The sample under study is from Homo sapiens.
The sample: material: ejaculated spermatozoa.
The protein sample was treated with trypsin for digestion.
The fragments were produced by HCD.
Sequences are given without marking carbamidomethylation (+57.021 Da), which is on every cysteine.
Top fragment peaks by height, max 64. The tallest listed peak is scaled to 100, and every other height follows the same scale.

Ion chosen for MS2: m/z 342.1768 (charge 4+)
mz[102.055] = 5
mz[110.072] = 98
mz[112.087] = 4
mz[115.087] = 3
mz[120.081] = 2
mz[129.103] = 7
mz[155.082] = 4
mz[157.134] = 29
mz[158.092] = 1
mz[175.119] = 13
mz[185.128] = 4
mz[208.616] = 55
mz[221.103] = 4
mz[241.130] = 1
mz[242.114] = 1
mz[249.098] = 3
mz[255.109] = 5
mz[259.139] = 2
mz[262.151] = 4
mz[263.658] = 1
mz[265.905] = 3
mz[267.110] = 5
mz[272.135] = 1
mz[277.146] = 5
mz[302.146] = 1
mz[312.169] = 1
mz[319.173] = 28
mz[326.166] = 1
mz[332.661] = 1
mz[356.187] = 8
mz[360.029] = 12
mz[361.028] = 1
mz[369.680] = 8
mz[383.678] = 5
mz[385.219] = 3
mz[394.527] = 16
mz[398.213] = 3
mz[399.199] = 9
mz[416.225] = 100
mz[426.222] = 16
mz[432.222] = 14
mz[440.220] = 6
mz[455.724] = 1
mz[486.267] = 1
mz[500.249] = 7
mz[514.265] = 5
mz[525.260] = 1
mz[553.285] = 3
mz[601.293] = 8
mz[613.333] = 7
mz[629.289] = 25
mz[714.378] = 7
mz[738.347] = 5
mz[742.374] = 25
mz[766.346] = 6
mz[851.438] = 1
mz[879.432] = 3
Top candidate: ALDRVEEHPGSR
Certainty: 99%
Not ruled out: none
PTMs: none | Monoisotopic mass: 1364.6797 Da | Mass error: -1.2 ppm | Intensity explained: 72% | Source protein: UBX domain-containing protein 11 (UBXN11, Q5T124) | Location: 316-327
Annotation:
175.119: y1
262.151: y2
319.173: y3
416.225: y4
208.616: y4^2
553.285: y5
277.146: y5^2
455.724: y8^2
356.187: y9^3
394.527: y10^3
432.222: y11^3
185.128: b2
158.092: y1-NH3
302.146: y3-NH3
398.213: y4-H2O
399.199: y4-NH3
332.661: y6-H2O^2
525.260: y9-NH3^2
157.134: a2
155.082: internal PG
242.114: internal PGS
249.098: internal EH-H2O
267.110: internal EH
272.135: internal DR
385.219: internal LDR
500.249: internal DRVE
514.265: internal RVEE
102.055: imm E
110.072: imm H
112.087: imm R-NH3